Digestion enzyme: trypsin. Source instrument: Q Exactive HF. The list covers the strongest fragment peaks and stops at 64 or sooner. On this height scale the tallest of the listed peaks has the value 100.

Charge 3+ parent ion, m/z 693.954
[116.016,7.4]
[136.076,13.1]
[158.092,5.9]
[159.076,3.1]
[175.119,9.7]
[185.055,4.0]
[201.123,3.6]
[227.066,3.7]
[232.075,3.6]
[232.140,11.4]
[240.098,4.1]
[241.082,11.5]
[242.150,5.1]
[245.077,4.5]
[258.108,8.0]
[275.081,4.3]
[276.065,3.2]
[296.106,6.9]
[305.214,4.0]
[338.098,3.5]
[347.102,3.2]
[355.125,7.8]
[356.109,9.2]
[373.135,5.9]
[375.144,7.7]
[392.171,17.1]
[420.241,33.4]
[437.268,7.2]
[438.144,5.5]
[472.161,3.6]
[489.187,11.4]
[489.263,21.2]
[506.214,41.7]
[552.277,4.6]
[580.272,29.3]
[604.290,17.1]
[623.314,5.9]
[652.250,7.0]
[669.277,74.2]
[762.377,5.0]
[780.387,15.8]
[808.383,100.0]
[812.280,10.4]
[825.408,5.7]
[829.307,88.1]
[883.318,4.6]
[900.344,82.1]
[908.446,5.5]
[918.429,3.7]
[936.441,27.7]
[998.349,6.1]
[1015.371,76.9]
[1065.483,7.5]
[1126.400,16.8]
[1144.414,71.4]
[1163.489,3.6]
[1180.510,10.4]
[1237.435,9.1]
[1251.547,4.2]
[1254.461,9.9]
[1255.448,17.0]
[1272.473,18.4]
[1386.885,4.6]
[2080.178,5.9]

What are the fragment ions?
y1 175.119, y2 232.140, y3 392.171, y4 506.214, y5 669.277, y6 829.307, y7 900.344, y8 1015.371, y9 1144.414, y10 1272.473, b1 420.241, b2 580.272, b4 808.383, b5 936.441, b6 1065.483, b7 1180.510, b8 1251.547, y1-NH3 158.092, y3-NH3 375.144, y4-NH3 489.187, y5-NH3 652.250, y6-NH3 812.280, y7-NH3 883.318, y8-NH3 998.349, y9-H2O 1126.400, y10-H2O 1254.461, y10-NH3 1255.448, b5-H2O 918.429, b7-NH3 1163.489, a2 552.277, a4 780.387, a5 908.446, internal ED-H2O 227.066, internal AC(+57.02) 232.075, internal QE-H2O 240.098, internal LQ 242.150, internal ED 245.077, internal QE 258.108, internal NC(+57.02) 275.081, internal C(+57.02)D 276.065, internal DAC(+57.02) 347.102, internal QED-H2O 355.125, internal QED 373.135, internal C(+57.02)YN 438.144, Y immonium 136.076, intact tag 305.214

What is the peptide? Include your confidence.
(+304.21)-DC(+57.02)DLQEDAC(+57.02)YNC(+57.02)GR (confident)

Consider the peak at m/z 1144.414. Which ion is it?
Ion: y9. m/z: 1144.414. Corresponds to the last 9 residues (EDACYNCGR), charge 1+.